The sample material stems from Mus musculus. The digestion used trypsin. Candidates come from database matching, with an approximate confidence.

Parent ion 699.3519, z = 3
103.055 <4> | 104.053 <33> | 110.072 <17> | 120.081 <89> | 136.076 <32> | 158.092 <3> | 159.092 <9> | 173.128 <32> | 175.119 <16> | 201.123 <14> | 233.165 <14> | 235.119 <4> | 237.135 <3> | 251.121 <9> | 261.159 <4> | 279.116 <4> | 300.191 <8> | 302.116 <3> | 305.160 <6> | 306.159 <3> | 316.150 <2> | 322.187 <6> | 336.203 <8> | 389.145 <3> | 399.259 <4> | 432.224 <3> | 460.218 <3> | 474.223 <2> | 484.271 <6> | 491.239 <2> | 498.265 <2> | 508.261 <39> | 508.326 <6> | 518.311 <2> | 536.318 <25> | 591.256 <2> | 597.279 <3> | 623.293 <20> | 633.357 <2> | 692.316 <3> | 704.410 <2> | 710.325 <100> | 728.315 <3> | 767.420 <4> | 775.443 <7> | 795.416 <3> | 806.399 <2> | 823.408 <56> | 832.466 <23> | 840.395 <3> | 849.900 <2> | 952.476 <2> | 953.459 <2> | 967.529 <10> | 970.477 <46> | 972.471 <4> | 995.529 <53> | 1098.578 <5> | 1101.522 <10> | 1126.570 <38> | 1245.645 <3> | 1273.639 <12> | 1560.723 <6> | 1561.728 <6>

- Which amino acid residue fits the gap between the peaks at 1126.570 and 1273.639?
  Subtraction gives 147.069, which matches the residue mass of phenylalanine (F) (147.068).

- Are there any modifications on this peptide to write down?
  No.

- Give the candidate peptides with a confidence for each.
  SIVVHPAAGYMFLSDWFR
Posterior probability: 0.99

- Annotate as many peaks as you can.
  710.325 → y5
120.081 → imm(F)
823.408 → y6
995.529 → b10
970.477 → y7
508.261 → y3
1126.570 → b11
104.053 → imm(M)
173.128 → a2
136.076 → imm(Y)
536.318 → b5
832.466 → b9
623.293 → y4
110.072 → imm(H)
175.119 → y1
201.123 → b2
233.165 → FL-CO internal
1273.639 → b12
1101.522 → y8
967.529 → a10
251.121 → MF-CO internal
159.092 → imm(W)
336.203 → VVH internal
300.191 → b3
775.443 → b8
322.187 → y2
1561.728 → y13 isotope
508.326 → a5
1560.723 → y13
305.160 → y2-NH3
1098.578 → a11
279.116 → MF internal
261.159 → FL internal
235.119 → HP internal
399.259 → b4
389.145 → SDW internal
692.316 → y5-H2O
840.395 → y14-H2O++
237.135 → VH internal
302.116 → DW internal
1245.645 → a12
460.218 → PAAGY internal
158.092 → y1-NH3
498.265 → b10++
704.410 → b7
491.239 → y3-NH3
591.256 → PAAGYM internal
316.150 → LSD internal
953.459 → y7-NH3
518.311 → b5-H2O

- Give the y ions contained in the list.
  y1, y2, y3, y4, y5, y6, y7, y8 and y13.

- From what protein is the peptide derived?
  Low-density lipoprotein receptor-related protein 2 (Lrp2, A2ARV4), residues 829 to 846.